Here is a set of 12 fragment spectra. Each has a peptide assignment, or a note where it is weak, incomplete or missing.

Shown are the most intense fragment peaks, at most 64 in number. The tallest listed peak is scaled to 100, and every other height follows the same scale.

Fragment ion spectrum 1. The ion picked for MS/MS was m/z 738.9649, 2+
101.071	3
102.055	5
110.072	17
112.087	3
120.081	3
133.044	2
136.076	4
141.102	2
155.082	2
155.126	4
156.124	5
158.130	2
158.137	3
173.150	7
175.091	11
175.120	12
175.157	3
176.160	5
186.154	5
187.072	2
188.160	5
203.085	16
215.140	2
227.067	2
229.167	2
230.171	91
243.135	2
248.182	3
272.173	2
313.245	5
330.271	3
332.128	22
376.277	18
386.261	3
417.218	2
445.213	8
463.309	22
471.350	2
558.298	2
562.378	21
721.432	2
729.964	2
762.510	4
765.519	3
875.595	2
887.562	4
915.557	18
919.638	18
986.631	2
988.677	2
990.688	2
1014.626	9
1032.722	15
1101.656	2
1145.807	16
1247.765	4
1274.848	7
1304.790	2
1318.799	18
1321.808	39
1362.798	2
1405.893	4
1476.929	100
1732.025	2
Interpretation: AMELLK(tmt)VSK(tmt) [secure]
Cleavages seen: 8 of 8 | Residues the ladder does not order: none
Matched peaks: Imm-E at 102.055; a2 at 175.091; b2 at 203.085; tag ion at 230.171; b3 at 332.128; y1 at 376.277; a4 at 417.218; b4 at 445.213; y2 at 463.309; b5 at 558.298; y3 at 562.378; prec-H2O++ at 729.964; a6 at 887.562; b6 at 915.557; y4 at 919.638; a7 at 986.631; b7 at 1014.626; y5 at 1032.722; b8 at 1101.656; y6 at 1145.807; y7 at 1274.848; y8 at 1405.893; prec at 1476.929

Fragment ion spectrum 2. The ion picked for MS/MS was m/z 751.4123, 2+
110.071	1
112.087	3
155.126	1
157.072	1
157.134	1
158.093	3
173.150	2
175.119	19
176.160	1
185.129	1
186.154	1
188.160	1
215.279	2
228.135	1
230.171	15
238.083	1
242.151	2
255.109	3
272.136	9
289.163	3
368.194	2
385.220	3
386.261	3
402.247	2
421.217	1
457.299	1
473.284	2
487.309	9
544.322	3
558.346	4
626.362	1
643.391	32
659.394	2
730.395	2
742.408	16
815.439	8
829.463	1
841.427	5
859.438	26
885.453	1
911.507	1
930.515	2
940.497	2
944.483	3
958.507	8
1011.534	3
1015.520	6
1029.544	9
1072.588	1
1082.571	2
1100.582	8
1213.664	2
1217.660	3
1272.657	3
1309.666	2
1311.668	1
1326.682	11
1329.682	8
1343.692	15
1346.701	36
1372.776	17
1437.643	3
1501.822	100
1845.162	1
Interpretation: EK(tmt)AEGDVAALNR [secure]
Cleavages seen: 10 of 11 | Residues the ladder does not order: G5-D6
Matched peaks: Imm-R-NH3 at 112.087; internal-AL-CO at 157.134; y1-NH3 at 158.093; y1 at 175.119; internal-AL at 185.129; internal-LN at 228.135; tag ion at 230.171; internal-VAA at 242.151; y2-NH3 at 272.136; y2 at 289.163; y3-NH3 at 385.220; y3 at 402.247; b6-H2O++ at 421.217; y4 at 473.284; b2 at 487.309; y5 at 544.322; b3 at 558.346; y6-NH3 at 626.362; y6 at 643.391; prec-H2O++ at 742.408; y8 at 815.439; b6-H2O at 841.427; b6 at 859.438; a7 at 930.515; b7-H2O at 940.497; y9 at 944.483; b7 at 958.507; b8-H2O at 1011.534; y10 at 1015.520; b8 at 1029.544; a9 at 1072.588; b9-H2O at 1082.571; b9 at 1100.582; b10 at 1213.664; y11 at 1372.776; prec at 1501.822

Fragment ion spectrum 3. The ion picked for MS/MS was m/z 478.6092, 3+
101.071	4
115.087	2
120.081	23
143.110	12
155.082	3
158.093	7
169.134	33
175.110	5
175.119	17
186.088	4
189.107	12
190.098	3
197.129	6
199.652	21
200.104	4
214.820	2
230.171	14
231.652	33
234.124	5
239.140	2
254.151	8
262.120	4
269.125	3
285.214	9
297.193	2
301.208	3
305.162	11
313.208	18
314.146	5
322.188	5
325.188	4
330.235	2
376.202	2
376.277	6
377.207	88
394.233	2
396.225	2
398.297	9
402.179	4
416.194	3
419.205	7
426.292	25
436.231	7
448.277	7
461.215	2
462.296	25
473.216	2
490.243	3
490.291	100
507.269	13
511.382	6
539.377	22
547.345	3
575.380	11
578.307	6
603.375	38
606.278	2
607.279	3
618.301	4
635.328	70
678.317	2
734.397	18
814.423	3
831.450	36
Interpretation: (tmt)-M(ox)ILPVGAANFR [secure]
Cleavages seen: 10 of 10 | Residues the ladder does not order: none
Matched peaks: Imm-F at 120.081; y1-NH3 at 158.093; internal-PV-CO at 169.134; y1 at 175.119; internal-AN at 186.088; internal-PV at 197.129; internal-GAA at 200.104; tag ion at 230.171; internal-NF-CO at 234.124; internal-PVG at 254.151; internal-NF at 262.120; y2-NH3 at 305.162; internal-GAAN at 314.146; y2 at 322.188; internal-PVGA at 325.188; b1 at 377.207; internal-PVGAA at 396.225; y3-NH3 at 419.205; b2-CH4SO at 426.292; y3 at 436.231; a2 at 462.296; y4-NH3 at 490.243; b2 at 490.291; y4 at 507.269; b3-CH4SO at 539.377; a3 at 575.380; y5 at 578.307; b3 at 603.375; y6-NH3 at 618.301; y6 at 635.328; y7 at 734.397; y8-NH3 at 814.423; y8 at 831.450

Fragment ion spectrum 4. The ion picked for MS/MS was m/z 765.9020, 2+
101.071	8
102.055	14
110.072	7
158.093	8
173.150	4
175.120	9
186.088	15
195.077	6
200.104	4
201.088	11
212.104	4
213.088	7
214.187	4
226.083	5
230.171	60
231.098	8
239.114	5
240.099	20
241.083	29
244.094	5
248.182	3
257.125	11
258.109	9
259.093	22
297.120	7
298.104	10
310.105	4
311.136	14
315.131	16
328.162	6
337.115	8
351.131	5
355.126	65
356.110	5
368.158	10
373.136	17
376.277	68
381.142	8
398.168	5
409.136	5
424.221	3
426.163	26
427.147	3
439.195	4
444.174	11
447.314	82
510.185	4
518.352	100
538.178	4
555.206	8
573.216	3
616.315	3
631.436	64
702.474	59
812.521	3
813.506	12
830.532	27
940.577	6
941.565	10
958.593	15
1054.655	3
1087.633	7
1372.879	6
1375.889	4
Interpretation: EENAEQQALAAK(tmt) [secure]
Cleavages seen: 10 of 11 | Residues the ladder does not order: none
Matched peaks: Imm-Q at 101.071; a1 at 102.055; internal-NA-CO at 158.093; internal-NA at 186.088; internal-QA at 200.104; internal-AE at 201.088; internal-EN-H2O at 226.083; tag ion at 230.171; a2 at 231.098; internal-EQ-H2O at 240.099; b2-H2O at 241.083; internal-EN at 244.094; internal-QQ at 257.125; internal-EQ at 258.109; b2 at 259.093; internal-ENA-H2O at 297.120; internal-ENA at 315.131; internal-QQA at 328.162; b3-H2O at 355.126; b3-NH3 at 356.110; b3 at 373.136; y1 at 376.277; b4-H2O at 426.163; b4-NH3 at 427.147; b4 at 444.174; y2 at 447.314; y3 at 518.352; b5-H2O at 555.206; b5 at 573.216; y4 at 631.436; y5 at 702.474; y6-NH3 at 813.506; y6 at 830.532; y7-NH3 at 941.565; y7 at 958.593; y8 at 1087.633

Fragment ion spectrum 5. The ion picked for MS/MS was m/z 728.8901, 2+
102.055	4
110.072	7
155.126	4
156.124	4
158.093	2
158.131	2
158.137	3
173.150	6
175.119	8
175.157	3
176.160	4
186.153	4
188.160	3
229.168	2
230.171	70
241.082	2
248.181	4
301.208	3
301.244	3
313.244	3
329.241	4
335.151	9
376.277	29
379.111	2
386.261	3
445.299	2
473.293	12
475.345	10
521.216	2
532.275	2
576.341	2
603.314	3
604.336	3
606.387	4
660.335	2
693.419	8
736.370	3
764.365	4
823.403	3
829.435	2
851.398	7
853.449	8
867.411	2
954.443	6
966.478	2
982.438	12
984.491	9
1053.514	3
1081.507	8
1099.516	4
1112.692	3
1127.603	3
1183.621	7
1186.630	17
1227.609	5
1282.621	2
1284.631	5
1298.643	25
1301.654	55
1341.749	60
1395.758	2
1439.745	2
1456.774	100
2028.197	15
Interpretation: DK(tmt)MC(cam)SMVK(tmt) [secure]
Cleavages seen: 7 of 7 | Residues the ladder does not order: none
Matched peaks: tag ion at 230.171; y1 at 376.277; internal-MC(cam)S at 379.111; a2 at 445.299; b2 at 473.293; y2 at 475.345; a3 at 576.341; b3 at 604.336; y3 at 606.387; y4 at 693.419; a4 at 736.370; b4 at 764.365; a5 at 823.403; b5 at 851.398; y5 at 853.449; a6 at 954.443; y6-H2O at 966.478; b6 at 982.438; y6 at 984.491; a7 at 1053.514; b7 at 1081.507; y7 at 1341.749; prec at 1456.774

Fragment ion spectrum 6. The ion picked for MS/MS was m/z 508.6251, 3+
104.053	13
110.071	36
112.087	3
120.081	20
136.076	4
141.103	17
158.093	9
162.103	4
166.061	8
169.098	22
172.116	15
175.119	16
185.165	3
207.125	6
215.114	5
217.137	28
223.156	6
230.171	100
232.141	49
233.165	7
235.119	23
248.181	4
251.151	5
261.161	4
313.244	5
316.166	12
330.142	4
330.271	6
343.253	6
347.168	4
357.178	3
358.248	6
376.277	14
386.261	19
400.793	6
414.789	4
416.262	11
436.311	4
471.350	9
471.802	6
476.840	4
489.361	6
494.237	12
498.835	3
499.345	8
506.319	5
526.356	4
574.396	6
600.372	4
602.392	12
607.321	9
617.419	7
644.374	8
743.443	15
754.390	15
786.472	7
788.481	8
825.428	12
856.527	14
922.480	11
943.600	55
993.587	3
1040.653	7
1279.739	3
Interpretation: MLK(tmt)PAFIFDGR [secure]
Cleavages seen: 9 of 10 | Residues the ladder does not order: M1-L2
Matched peaks: Imm-M at 104.053; Imm-R-NH3 at 112.087; Imm-F at 120.081; y1-NH3 at 158.093; y1 at 175.119; y2-NH3 at 215.114; a2 at 217.137; tag ion at 230.171; y2 at 232.141; internal-PAF at 316.166; y3-NH3 at 330.142; y3 at 347.168; y4 at 494.237; internal-K(tmt)PA at 526.356; a3 at 574.396; b3 at 602.392; y5 at 607.321; y6 at 754.390; y7 at 825.428; y8 at 922.480; y9 at 1279.739

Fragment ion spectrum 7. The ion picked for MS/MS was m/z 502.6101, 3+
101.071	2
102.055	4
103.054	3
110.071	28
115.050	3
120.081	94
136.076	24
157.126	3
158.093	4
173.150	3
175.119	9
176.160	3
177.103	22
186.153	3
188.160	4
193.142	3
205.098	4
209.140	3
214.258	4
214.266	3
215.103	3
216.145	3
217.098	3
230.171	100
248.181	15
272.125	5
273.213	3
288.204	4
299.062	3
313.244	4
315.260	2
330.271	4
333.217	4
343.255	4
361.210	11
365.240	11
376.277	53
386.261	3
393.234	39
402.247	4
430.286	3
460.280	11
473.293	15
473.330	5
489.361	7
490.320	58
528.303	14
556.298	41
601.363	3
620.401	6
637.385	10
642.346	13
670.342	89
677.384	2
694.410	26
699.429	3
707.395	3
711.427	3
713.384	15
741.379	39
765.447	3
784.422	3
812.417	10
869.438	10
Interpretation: (tmt)-YYNAAGFNK(tmt) [secure]
Cleavages seen: 8 of 8 | Residues the ladder does not order: none
Matched peaks: Imm-F at 120.081; Imm-Y at 136.076; internal-GF-CO at 177.103; internal-GF at 205.098; tag ion at 230.171; a1 at 365.240; y1 at 376.277; b1 at 393.234; y2-NH3 at 473.293; y2 at 490.320; a2 at 528.303; b2 at 556.298; y3 at 637.385; a3 at 642.346; b3 at 670.342; y4-NH3 at 677.384; y4 at 694.410; a4 at 713.384; b4 at 741.379; y5 at 765.447; a5 at 784.422; b5 at 812.417; b6 at 869.438

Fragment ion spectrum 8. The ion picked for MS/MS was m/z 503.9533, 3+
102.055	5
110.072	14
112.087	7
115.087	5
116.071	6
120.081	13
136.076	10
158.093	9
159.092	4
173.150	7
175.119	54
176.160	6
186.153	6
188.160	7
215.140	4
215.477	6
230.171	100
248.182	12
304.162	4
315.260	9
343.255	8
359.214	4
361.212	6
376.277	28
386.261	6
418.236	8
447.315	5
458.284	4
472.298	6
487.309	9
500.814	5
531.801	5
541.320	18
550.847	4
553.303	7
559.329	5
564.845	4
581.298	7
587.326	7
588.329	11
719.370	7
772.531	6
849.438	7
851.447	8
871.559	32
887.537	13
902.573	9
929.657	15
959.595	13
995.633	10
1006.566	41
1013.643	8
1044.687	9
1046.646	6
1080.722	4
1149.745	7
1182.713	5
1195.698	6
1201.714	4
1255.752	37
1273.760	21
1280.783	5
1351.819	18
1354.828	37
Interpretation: (tmt)-LESMSAK(tmt)ER at M+1 [uncertain]
Matched peaks: Imm-E at 102.055; Imm-R-NH3 at 112.087; y1-NH3 at 158.093; y1 at 175.119; tag ion at 230.171; y2 at 304.162; a1 at 315.260; b1 at 343.255; b2 at 472.298; b3-H2O at 541.320; b3 at 559.329

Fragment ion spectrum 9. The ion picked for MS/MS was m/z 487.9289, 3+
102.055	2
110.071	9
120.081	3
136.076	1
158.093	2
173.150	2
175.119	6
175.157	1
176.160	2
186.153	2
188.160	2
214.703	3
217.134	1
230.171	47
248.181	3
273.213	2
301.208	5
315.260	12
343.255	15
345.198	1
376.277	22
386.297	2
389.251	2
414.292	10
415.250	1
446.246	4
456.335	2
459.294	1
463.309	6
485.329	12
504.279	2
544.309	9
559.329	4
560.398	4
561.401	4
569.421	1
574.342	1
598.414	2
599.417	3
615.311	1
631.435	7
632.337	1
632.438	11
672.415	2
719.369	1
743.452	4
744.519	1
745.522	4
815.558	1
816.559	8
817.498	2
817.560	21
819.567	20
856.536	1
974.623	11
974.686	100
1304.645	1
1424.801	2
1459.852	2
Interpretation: (tmt)-AWGPTSQDTIR at M+1 [probable]
Cleavages seen: 7 of 10 | Residues the ladder does not order: W2-G3, P4-T5, T9-I10
Matched peaks: y1-NH3 at 158.093; y1 at 175.119; tag ion at 230.171; a1 at 273.213; b1 at 301.208; y3 at 389.251; a2 at 459.294; y4 at 504.279; b3 at 544.309; y5-NH3 at 615.311; y5 at 632.337; y6 at 719.369

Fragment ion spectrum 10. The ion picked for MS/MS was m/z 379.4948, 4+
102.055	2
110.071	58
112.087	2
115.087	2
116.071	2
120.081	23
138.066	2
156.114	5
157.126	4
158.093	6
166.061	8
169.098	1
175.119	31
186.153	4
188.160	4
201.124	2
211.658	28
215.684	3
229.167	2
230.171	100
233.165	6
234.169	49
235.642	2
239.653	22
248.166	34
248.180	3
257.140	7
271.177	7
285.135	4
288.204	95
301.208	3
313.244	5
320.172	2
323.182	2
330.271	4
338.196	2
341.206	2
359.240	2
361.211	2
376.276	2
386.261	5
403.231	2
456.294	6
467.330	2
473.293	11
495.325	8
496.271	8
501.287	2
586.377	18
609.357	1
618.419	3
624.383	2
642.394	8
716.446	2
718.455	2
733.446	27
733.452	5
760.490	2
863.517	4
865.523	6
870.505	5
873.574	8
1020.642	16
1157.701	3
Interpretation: (tmt)-KHFIK(tmt)DIR [probable]; else K(tmt)HFIK(tmt)DIR [outside chance]
The fragments leave the site open.
Cleavages seen: 7 of 7 | Residues the ladder does not order: none
Matched peaks (best match): Imm-H at 110.071; Imm-R-NH3 at 112.087; Imm-F at 120.081; y1-NH3 at 158.093; y1 at 175.119; tag ion at 230.171; b2-NH3++ at 239.653; b2++ at 248.166; internal-HF-CO at 257.140; y2-NH3 at 271.177; internal-HF at 285.135; y2 at 288.204; a1 at 330.271; y3 at 403.231; a2 at 467.330; internal-K(tmt)D at 473.293; b2 at 495.325; internal-IK(tmt)D at 586.377; internal-FIK(tmt) at 618.419; b3-H2O at 624.383; b3 at 642.394; internal-FIK(tmt)D at 733.446; y4 at 760.490; y5 at 873.574; y6 at 1020.642; y7 at 1157.701

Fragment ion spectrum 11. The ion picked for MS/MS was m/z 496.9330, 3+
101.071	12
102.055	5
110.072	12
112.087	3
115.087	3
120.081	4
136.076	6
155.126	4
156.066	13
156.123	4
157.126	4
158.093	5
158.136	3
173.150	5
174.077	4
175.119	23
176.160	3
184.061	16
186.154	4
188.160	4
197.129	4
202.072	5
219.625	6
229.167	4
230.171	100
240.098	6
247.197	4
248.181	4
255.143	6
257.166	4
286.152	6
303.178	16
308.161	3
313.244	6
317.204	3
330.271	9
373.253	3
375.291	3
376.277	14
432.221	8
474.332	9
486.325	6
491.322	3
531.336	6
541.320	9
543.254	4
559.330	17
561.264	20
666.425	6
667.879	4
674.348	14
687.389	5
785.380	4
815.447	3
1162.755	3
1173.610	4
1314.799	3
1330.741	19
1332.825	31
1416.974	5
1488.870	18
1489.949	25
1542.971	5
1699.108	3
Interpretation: (tmt)-TK(succ)QQIEEQR [probable]
Cleavages seen: 7 of 8 | Residues the ladder does not order: T1-K2
Matched peaks: Imm-Q at 101.071; Imm-E at 102.055; Imm-R-NH3 at 112.087; y1-NH3 at 158.093; y1 at 175.119; tag ion at 230.171; y2-NH3 at 286.152; y2 at 303.178; y3 at 432.221; a2 at 531.336; b2-H2O at 541.320; y4-H2O at 543.254; b2 at 559.330; y4 at 561.264; y5 at 674.348; b3 at 687.389; y6-NH3 at 785.380; b4 at 815.447

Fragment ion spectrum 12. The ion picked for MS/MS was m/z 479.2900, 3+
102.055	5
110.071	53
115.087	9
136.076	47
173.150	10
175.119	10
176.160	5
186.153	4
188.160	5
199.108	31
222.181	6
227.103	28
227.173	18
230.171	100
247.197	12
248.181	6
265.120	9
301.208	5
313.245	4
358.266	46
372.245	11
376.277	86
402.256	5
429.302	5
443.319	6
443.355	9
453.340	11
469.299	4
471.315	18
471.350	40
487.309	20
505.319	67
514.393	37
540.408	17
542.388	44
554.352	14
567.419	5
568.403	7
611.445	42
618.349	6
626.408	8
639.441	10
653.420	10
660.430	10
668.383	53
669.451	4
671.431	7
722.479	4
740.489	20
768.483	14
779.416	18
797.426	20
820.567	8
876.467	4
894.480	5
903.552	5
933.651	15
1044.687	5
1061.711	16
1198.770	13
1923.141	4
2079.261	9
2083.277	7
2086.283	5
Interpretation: K(tmt)LAPEYEK(tmt) [favoured]; else (tmt)-KLAPEYEK(tmt) [outside chance]
The fragments leave the site open.
Matched peaks (best match): Imm-E at 102.055; Imm-Y at 136.076; internal-PE-CO at 199.108; internal-PE at 227.103; b2-H2O++ at 227.173; tag ion at 230.171; y1-H2O at 358.266; y1 at 376.277; a2 at 443.355; b2-H2O at 453.340; b2 at 471.350; y2-H2O at 487.309; y2 at 505.319; a3 at 514.393; b3 at 542.388; a4 at 611.445; b4 at 639.441; y3 at 668.383; a5 at 740.489; b5 at 768.483; y4-H2O at 779.416; y4 at 797.426; y5-H2O at 876.467; y5 at 894.480

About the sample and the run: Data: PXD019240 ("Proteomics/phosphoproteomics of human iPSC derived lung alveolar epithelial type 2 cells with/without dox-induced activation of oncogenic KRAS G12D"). The specimen is from Homo sapiens. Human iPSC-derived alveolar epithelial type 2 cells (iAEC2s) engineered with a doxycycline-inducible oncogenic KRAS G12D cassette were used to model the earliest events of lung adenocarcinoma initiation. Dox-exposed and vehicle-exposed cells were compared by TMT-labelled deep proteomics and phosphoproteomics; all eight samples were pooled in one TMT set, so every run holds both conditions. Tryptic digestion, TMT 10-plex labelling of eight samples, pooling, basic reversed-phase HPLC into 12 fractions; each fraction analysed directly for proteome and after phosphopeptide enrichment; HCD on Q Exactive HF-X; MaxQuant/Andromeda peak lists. Proteins were proteolysed with trypsin. Instrument used: Q Exactive HF-X. Fragment peaks have been charge-reduced to 1+ wherever their charge could be determined.